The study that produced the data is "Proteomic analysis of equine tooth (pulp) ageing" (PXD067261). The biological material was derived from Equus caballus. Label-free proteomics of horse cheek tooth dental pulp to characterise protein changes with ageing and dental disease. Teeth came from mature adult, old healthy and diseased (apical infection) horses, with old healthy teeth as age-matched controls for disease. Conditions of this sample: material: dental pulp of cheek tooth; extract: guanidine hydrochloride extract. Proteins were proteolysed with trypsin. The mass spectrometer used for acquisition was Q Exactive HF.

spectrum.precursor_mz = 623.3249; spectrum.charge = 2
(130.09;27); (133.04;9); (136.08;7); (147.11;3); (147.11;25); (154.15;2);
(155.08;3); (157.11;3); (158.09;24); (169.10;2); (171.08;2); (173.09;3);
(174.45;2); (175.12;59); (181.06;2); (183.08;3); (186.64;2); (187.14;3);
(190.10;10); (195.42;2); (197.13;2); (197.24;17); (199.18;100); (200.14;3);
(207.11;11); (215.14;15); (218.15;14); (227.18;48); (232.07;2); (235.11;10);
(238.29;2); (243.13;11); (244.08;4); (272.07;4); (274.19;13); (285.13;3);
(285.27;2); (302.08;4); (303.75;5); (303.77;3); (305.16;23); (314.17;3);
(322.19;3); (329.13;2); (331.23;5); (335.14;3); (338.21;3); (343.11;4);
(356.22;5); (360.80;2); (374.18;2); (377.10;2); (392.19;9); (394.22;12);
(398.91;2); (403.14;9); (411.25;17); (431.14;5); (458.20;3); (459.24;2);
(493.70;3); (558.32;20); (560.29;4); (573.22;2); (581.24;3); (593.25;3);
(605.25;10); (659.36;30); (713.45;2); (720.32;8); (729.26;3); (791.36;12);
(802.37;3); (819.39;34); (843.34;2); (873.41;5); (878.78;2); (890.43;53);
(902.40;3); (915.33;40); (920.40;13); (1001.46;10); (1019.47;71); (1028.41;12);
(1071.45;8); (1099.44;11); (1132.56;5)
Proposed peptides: {"LLEAC(cam)TFHRV": "secure, 99%"}
PTMs: carbamidomethylation on C5; Calculated mass: 1244.6336 Da; Error: +1.3 ppm; Matched intensity: 49%; Backbone bonds with an ion: 8 of 9; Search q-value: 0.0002; Order not fixed by the main ion series: R9-V10
Ions assigned: 199.18 [a_2], 1019.47 [y_8], 890.43 [y_7], 227.18 [b_2], 819.39 [y_6], 659.36 [y_5], 558.32 [y_4], 411.25 [y_3], 215.14 [int(LE-CO)], 274.19 [y_2], 394.22 [y_3-NH3], 243.13 [int(LE)], 1001.46 [y_8-H2O], 133.04 [imm. C(cam)], 356.22 [b_3], 1132.56 [y_9], 873.41 [y_7-NH3], 802.37 [y_6-NH3], 285.13 [int(FH)], 338.21 [b_3-H2O], 314.17 [int(LEA)], 232.07 [int(AC(cam))]